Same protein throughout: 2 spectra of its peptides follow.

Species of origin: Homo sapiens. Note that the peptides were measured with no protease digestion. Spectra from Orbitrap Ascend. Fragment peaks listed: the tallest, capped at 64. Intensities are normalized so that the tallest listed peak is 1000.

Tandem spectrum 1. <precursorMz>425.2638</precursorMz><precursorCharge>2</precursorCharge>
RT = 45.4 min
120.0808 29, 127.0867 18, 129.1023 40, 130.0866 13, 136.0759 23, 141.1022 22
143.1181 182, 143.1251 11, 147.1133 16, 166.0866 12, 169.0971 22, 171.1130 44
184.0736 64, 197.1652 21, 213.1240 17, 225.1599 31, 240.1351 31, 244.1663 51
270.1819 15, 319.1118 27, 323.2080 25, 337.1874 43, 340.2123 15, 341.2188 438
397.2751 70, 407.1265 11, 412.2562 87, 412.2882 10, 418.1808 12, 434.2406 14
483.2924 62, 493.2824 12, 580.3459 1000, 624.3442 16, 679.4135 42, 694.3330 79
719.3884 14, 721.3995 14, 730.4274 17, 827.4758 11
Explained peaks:
y1-H2O	129.1023
y1-NH3	130.0866
internal PA-CO	141.1022
a2	143.1181
y1	147.1133
internal PA	169.0971
b2	171.1130
internal PAA	240.1351
y2	244.1663
b3	270.1819
y3-H2O	323.2080
internal PAAP	337.1874
y7++	340.2123
y3	341.2188
y4	412.2562
internal PAAPP	434.2406
y5	483.2924
y6	580.3459
y7	679.4135
Hits: {"GLVPAAPPK": "99%"}

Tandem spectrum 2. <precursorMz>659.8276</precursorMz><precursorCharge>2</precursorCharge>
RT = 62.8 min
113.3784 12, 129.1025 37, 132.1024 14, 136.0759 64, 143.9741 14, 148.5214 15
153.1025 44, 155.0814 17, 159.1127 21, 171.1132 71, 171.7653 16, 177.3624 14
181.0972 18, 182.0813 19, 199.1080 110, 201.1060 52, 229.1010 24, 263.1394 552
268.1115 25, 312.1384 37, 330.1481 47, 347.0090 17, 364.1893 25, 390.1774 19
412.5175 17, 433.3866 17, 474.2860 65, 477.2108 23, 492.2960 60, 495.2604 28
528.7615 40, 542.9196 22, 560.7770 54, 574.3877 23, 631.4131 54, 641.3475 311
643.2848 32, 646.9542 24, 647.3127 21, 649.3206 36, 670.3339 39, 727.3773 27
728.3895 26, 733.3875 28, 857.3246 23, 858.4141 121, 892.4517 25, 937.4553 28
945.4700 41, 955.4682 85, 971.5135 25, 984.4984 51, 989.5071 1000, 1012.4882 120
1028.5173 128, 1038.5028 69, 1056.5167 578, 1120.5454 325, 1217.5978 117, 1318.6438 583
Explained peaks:
a2	171.1132
b2-H2O	181.0972
b2	199.1080
internal PM-CO	201.1060
internal PM	229.1010
y2	263.1394
b3-H2O	312.1384
b3	330.1481
y3	364.1893
y9++	495.2604
b10++	528.7615
y10++	560.7770
y6	649.3206
b6	670.3339
y8	892.4517
b9-H2O	937.4553
b9	955.4682
y9	989.5071
a10	1028.5173
b10-H2O	1038.5028
b10	1056.5167
y10	1120.5454
y11	1217.5978
prec	1318.6438
Hits: {"TPMPSRPSTTPF": "99%"}

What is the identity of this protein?
Microtubule-associated protein 4 (MAP4, P27816).

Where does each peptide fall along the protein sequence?
GLVPAAPPK (746-754), TPMPSRPSTTPF (892-903).

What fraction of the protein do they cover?
Coverage = 21/1152 residues = 2%.